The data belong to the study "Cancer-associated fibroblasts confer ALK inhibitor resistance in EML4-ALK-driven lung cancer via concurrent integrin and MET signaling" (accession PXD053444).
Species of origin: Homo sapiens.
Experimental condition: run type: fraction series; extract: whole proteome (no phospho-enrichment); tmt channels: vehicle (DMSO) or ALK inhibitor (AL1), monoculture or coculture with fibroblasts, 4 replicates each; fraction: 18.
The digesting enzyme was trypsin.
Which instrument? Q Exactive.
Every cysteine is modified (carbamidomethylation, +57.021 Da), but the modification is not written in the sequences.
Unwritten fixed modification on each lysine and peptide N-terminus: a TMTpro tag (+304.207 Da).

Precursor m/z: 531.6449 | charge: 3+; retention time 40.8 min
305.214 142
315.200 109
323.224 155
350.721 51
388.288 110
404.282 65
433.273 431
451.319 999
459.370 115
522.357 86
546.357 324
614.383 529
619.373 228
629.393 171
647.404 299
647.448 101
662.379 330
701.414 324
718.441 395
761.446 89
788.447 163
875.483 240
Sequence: QITASSSYK
Confidence: 0.99
Mods: only the fixed ones | Molecular formula: C58[13C]14H119N13[15N]4O22 | Calculated mass: 1591.9067 Da | Precursor error: +3.9 ppm | Cleavages seen: 8 of 8 | Protein: Lactadherin (MFGE8, Q08431) | Order not shown by the fragments: none
Marked peaks:
451.319,y1
614.383,y2
701.414,y3
788.447,y4
875.483,y5
433.273,b1
546.357,b2
647.404,b3
718.441,b4
629.393,b3-18
305.214,cleaved tag